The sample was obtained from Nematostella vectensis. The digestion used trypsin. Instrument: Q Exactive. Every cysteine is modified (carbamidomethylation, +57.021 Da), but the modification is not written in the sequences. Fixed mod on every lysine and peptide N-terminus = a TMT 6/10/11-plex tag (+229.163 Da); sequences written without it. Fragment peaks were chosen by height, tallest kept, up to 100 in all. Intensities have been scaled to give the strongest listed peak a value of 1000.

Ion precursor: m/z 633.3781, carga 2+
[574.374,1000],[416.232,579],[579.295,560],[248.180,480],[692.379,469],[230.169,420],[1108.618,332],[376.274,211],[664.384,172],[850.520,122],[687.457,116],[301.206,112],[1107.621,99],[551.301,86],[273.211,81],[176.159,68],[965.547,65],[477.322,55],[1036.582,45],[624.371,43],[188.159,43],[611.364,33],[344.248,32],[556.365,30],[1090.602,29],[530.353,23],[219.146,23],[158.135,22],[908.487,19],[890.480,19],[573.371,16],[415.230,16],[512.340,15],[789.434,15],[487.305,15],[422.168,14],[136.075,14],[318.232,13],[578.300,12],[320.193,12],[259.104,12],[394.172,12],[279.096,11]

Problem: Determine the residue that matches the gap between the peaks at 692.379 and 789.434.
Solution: Spacing 97.055 -> proline (P), residue mass 97.053.

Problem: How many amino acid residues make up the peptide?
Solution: Peptide length = 7 residues.

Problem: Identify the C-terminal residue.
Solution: Lysine, K.

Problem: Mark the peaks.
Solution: 376.274 y1 +K, 477.322 y2 +T, 574.374 y3 +P, 687.457 y4 +I, 850.520 y5 +Y, 965.547 y6 +D, 301.206 b1 +A, 416.232 b2 +D, 579.295 b3 +Y, 692.379 b4 +I, 789.434 b5 +P, 890.480 b6 +T, 556.365 y3-H2O, 273.211 a1, 551.301 a3, 664.384 a4, 624.371 precursor-H2O++, 279.096 internal-DY, 136.075 Y immonium, 230.169 intact tag

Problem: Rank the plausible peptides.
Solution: ADYIPTK - 0.99

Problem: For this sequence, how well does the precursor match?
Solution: Referenced to the computed m/z of 633.3789, the error is -1.3 ppm.